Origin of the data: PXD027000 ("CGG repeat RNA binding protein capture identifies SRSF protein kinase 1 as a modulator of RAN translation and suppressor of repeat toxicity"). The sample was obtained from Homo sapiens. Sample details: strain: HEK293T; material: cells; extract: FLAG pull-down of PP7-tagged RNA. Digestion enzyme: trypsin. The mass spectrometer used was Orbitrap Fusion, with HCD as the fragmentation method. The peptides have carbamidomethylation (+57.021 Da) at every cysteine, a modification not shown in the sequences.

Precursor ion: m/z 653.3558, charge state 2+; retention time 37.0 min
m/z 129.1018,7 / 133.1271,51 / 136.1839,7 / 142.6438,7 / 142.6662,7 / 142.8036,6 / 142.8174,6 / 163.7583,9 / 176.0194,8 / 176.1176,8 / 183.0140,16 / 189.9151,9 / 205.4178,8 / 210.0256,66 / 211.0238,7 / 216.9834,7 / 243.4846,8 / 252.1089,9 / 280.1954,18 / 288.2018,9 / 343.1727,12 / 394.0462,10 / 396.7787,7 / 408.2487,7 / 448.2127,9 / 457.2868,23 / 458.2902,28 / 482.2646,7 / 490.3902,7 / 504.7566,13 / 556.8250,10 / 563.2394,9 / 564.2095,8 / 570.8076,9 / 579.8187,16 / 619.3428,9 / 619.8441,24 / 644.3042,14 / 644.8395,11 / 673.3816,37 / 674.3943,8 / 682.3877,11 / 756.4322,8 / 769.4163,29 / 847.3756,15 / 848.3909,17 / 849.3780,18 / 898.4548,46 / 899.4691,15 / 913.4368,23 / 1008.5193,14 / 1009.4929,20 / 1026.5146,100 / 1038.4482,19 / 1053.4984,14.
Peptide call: FK[+4.0251]QESTVATER[+6.0201] [0.99]
Molecular formula: C49[13C]6H86[2H]4N16O20
Calculated monoisotopic mass: 1304.6970 Da
Error: +0.1 ppm
Stretches of unproven order: T6-V7, A8-R11
Peaks accounted for:
* 482.26 = y4+
* 682.39 = y6+
* 769.42 = y7+
* 898.45 = y8+
* 1026.51 = y9+
* 579.82 = y10++
* 280.20 = b2+
* 408.25 = b3+
* 1008.52 = y9-H2O+
* 1009.49 = y9-NH3+
* 504.76 = y9-H2O++
* 570.81 = y10-H2O++
* 644.84 = p-NH3++